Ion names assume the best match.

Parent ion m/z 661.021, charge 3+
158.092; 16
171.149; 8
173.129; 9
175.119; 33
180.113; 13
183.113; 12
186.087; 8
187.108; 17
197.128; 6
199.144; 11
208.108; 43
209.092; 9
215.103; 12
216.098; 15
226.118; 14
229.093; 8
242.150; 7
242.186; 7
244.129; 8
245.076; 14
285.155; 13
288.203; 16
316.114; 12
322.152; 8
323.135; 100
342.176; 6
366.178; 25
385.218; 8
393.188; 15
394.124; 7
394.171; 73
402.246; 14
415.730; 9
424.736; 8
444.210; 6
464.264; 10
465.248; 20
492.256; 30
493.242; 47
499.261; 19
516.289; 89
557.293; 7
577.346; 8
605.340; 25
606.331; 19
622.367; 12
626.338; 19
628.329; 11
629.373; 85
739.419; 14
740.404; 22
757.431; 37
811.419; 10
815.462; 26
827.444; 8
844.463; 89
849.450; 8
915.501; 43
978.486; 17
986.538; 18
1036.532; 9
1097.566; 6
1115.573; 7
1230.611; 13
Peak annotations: [(175.119, "y1"), (288.203, "y2"), (402.246, "y3"), (516.289, "y4"), (629.373, "y5"), (757.431, "y6"), (844.463, "y7"), (915.501, "y8"), (986.538, "y9"), (1115.573, "y10"), (1230.611, "y11"), (226.118, "b2"), (158.092, "y1-17"), (385.218, "y3-17"), (499.261, "y4-17"), (740.404, "y6-17"), (827.444, "y7-17"), (1097.566, "y10-18"), (208.108, "b2-18"), (209.092, "b2-17"), (322.152, "b3-18"), (323.135, "b3-17"), (393.188, "b4-18"), (394.171, "b4-17"), (492.256, "b5-18"), (493.242, "b5-17"), (605.340, "b6-18"), (849.450, "b8-17"), (424.736, "b8-18^2+"), (978.486, "b9-17"), (186.087, "internal NA"), (216.098, "internal SQ"), (229.093, "internal NN"), (242.150, "internal QI"), (242.186, "internal LK"), (244.129, "internal KD"), (245.076, "internal DE"), (285.155, "internal NAV"), (316.114, "internal DEA"), (342.176, "internal INN"), (444.210, "internal KDEA")]
Proposed sequence: QPNAVLKDEAASQINNLR
Assignment confidence: 99%
PTMs: none
Share of listed intensity explained: 78%
Backbone bonds with an ion: 12 of 17
Source protein: YtoQ family protein (BG04_4588, A0A0B6ALD4)
Residues: 53-70
Measured neutral mass: 1980.041 Da
Residues whose order the peaks leave open: Q1-P2, N3-K7

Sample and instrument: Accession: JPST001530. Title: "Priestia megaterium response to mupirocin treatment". Organism: Priestia megaterium NBRC 15308 = ATCC 14581. Digestion: trypsin. The spectra were recorded on Q Exactive.